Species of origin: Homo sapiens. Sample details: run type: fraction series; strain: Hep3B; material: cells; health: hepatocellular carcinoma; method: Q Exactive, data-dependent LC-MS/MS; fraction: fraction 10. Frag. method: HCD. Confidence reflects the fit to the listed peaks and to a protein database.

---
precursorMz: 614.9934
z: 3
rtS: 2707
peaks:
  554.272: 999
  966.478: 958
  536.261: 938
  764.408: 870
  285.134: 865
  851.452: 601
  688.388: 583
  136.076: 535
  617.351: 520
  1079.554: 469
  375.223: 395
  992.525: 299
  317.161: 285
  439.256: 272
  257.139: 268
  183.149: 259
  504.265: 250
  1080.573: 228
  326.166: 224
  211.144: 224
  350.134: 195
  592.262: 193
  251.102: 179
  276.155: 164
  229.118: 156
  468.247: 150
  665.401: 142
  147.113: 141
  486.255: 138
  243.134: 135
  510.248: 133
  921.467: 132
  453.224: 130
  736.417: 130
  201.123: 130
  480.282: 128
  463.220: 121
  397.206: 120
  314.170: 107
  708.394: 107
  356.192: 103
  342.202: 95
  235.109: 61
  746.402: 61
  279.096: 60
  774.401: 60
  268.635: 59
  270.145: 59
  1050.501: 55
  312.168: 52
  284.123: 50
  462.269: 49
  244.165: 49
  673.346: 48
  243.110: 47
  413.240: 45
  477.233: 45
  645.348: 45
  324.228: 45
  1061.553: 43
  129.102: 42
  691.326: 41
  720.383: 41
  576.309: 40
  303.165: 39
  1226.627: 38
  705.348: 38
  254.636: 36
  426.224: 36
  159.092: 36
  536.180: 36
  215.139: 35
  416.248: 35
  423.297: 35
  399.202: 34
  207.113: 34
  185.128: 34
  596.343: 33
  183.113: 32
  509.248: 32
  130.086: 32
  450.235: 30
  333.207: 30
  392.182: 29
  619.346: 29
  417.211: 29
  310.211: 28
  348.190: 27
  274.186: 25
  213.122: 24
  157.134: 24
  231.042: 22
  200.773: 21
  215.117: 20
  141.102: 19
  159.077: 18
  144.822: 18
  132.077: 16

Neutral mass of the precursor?
1841.958 Da [(m/z − 1.00728) × 3].

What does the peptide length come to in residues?
Peptide length = 16 residues.

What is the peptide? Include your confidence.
{"HFPATPLLDYALEVEK": "99%"}

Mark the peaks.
{"129.102": "y1-H2O", "130.086": "y1-NH3", "136.076": "imm(Y)", "147.113": "y1", "157.134": "internal-AL-CO", "183.149": "internal-PL-CO", "185.128": "internal-AL", "201.123": "internal-LD-CO", "207.113": "internal-YA-CO", "211.144": "internal-PL", "215.139": "internal-LE-CO", "229.118": "internal-LD", "235.109": "internal-YA", "243.134": "internal-LE", "251.102": "internal-DY-CO", "257.139": "a2", "268.635": "b5-H2O++", "270.145": "internal-PAT", "276.155": "y2", "279.096": "internal-DY", "285.134": "b2", "314.170": "internal-ALE", "317.161": "b6-H2O++", "324.228": "internal-PLL", "326.166": "b6++", "342.202": "internal-LLD", "348.190": "internal-YAL", "350.134": "internal-DYA", "375.223": "y3", "392.182": "internal-LDY", "413.240": "internal-ALEV", "417.211": "internal-FPAT", "426.224": "y7++", "439.256": "internal-PLLD", "453.224": "b4", "463.220": "internal-LDYA", "477.233": "internal-YALE", "480.282": "internal-PATPL", "486.255": "y4-H2O", "504.265": "y4", "536.261": "b5-H2O", "554.272": "b5", "617.351": "y5", "645.348": "y11++", "688.388": "y6", "736.417": "a7", "746.402": "b7-H2O", "764.408": "b7", "851.452": "y7", "966.478": "y8", "992.525": "b9", "1061.553": "y9-H2O", "1079.554": "y9", "1226.627": "b11"}